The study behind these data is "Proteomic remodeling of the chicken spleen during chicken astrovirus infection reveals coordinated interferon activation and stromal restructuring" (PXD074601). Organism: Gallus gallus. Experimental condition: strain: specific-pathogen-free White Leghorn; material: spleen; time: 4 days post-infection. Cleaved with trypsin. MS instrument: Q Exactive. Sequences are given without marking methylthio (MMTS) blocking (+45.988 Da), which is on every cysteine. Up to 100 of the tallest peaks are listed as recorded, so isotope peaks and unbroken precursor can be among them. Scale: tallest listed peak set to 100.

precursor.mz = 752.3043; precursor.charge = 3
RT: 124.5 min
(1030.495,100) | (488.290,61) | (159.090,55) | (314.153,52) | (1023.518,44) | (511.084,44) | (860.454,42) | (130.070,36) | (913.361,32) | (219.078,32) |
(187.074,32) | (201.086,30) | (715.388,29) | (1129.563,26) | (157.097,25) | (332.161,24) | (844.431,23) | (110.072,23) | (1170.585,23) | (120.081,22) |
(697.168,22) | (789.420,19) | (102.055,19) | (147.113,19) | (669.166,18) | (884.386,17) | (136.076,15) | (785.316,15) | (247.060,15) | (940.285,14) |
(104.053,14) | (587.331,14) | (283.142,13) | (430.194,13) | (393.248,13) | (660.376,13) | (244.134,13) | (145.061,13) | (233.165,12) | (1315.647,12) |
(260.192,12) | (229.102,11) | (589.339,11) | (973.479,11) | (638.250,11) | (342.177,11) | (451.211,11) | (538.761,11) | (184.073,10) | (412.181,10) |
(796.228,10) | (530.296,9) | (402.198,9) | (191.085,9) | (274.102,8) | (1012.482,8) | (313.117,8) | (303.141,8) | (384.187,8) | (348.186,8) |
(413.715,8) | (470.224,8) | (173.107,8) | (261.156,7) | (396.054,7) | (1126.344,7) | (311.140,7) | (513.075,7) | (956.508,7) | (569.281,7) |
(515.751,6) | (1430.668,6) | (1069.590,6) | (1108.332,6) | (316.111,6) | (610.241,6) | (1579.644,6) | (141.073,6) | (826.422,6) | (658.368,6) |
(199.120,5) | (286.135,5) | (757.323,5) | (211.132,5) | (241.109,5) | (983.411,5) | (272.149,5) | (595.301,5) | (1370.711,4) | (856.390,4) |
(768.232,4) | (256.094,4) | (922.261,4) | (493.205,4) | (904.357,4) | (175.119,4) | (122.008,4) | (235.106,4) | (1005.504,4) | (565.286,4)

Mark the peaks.
147.113 [y1 +K]; 393.248 [y3 +FV]; 587.331 [y5 +GH]; 658.368 [y6 +A]; 715.388 [y7 +G]; 844.431 [y8 +E]; 973.479 [y9 +E]; 1030.495 [y10 +G]; 515.751 [y10(2+)]; 1129.563 [y11 +V]; 565.286 [y11(2+)]; 1315.647 [y12 +W]; 1430.668 [y13 +D]; 913.361 [y16(2+) +PCC]; 157.097 [b2 +VG]; 430.194 [b5 +SGE]; 1126.344 [b10]; 826.422 [y8-H2O]; 413.715 [y8-H2O(2+)]; 1012.482 [y10-H2O]; 904.357 [y16-H2O(2+)]; 283.142 [b4-H2O]; 412.181 [b5-H2O]; 922.261 [b9-H2O]; 1108.332 [b10-H2O]; 402.198 [a5]; 256.094 [internal SGE-H2O]; 274.102 [internal SGE]; 316.111 [internal GEE]; 396.054 [internal PCC]; 511.084 [internal PCCD]; 796.228 [internal PCCDWV]; 102.055 [imm(E)]; 110.072 [imm(H)]; 120.081 [imm(F)]; 159.090 [imm(W)]

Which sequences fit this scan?
  VGSGEPCCDWVGEEGAGHFVK: 0.99

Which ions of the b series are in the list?
b2, b5 and b10.

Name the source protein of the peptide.
6-phosphogluconate dehydrogenase, decarboxylating (PGD, A0A8V0YZ27), residues 222 to 242 (not unique: other genes encoding it, 1).